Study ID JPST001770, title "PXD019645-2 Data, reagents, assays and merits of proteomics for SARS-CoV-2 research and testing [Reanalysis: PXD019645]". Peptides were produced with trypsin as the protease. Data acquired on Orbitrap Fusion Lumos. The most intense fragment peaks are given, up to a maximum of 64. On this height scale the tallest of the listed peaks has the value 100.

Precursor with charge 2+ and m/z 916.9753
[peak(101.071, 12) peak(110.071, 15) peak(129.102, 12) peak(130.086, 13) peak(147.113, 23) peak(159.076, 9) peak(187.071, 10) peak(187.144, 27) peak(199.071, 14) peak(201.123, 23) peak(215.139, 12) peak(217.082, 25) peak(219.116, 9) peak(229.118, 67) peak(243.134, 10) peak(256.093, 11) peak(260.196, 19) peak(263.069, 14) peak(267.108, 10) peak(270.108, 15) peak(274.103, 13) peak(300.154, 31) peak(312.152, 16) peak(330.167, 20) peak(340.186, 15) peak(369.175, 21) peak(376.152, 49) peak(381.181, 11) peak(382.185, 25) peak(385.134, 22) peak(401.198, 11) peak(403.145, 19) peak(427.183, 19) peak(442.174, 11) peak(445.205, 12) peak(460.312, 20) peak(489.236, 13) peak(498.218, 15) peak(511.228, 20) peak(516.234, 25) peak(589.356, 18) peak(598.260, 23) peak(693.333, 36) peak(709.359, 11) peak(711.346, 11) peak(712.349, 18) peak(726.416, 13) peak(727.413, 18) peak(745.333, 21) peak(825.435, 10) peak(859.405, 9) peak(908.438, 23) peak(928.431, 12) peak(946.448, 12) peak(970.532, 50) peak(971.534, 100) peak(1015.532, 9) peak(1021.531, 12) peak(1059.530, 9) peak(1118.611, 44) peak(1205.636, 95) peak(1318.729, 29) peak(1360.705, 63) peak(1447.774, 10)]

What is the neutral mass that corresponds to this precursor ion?
1831.936 Da = 2 × (m/z − 1.00728).

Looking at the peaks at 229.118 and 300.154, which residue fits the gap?
Observed difference: 71.036. Matching residue: alanine (A). Residue mass: 71.037.

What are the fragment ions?
147.113 y1, 260.196 y2, 460.312 y4, 589.356 y5, 726.416 y6, 970.532 y8, 229.118 b2, 300.154 b3, 516.234 b5, 129.102 y1-H2O, 130.086 y1-NH3, 369.175 b4-H2O, 498.218 b5-H2O, 201.123 a2, 256.093 int. DAS-H2O, 274.103 int. DAS, 330.167 int. SEL, 382.185 int. PFH, 403.145 int. DASE, 511.228 int. PFHE, 598.260 int. PFHES, 711.346 int. PFHESI, 110.071 immonium H

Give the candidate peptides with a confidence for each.
IDASELSFPFHESILK
P(correct): 0.99
Competing matches: none close